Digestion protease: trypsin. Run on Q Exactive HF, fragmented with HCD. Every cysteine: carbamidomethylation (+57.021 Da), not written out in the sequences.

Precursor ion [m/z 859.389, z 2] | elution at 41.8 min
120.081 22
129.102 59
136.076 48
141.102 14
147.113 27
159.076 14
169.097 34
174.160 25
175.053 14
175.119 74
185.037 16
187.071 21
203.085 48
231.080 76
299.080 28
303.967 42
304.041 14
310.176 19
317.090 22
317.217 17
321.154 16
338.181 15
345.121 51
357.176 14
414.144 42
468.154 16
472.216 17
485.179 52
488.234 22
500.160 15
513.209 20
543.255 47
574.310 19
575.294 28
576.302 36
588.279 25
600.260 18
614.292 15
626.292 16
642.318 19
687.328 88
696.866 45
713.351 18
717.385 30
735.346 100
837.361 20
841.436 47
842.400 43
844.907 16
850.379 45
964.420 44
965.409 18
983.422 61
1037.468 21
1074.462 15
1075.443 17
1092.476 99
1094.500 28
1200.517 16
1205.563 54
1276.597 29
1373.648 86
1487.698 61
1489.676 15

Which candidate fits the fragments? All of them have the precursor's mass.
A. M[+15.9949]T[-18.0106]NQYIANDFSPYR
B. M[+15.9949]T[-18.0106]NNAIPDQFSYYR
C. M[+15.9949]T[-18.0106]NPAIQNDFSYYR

Answer: C

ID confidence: probable
Ion assignments:
y5 735.346
y8 1092.476
y11^2 687.328
y11 1373.648
b2 231.080
y1 175.119
y12 1487.698
b9 983.422
y9 1205.563
b3 345.121
a2 203.085
imm. Y 136.076
y6 850.379
y7 964.420
internal PA 169.097
y10 1276.597
y4 588.279
imm. F 120.081
b5 513.209
b9-H2O 965.409
y8-NH3 1075.443
b6 626.292
y2-NH3 321.154
b11-NH3 1200.517
y8-H2O 1074.462
y2 338.181
internal PA-CO 141.102